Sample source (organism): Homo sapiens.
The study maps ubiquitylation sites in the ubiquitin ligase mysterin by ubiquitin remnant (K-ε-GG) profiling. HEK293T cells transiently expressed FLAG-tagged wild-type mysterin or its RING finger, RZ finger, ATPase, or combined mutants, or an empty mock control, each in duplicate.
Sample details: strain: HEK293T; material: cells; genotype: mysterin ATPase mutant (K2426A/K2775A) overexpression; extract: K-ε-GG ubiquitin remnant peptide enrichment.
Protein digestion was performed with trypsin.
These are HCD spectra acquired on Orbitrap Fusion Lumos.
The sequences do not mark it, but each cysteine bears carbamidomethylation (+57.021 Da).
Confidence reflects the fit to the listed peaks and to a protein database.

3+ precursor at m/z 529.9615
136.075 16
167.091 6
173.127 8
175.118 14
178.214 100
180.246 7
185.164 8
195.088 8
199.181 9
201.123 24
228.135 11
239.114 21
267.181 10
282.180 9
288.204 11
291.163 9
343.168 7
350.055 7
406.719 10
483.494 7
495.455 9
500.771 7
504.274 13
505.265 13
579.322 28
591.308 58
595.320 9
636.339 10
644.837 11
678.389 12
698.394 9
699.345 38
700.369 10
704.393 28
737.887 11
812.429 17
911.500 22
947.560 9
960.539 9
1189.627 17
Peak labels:
* 175.12 = y1+
* 288.20 = y2+
* 504.27 = y4+
* 591.31 = y5+
* 704.39 = y6+
* 1189.63 = y9+
* 595.32 = y9++
* 644.84 = y10++
* 737.89 = y12++
* 201.12 = b2+
* 636.34 = y10-NH3++
* 282.18 = b3-H2O+
* 173.13 = a2+
Sequence: LSVVDQK(+114.04)LSSEIR, 0.99
Mods: a diglycine remnant of ubiquitin on K7 | Molecular formula: C67H118N20O24 | Mass error: -0.1 ppm | Intensity explained: 35% | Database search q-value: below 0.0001 | Protein: Something about silencing protein 10 (UTP3, Q9NQZ2) | Residues: 311-323 | Residues the ladder does not order: D5-K7, S10-E11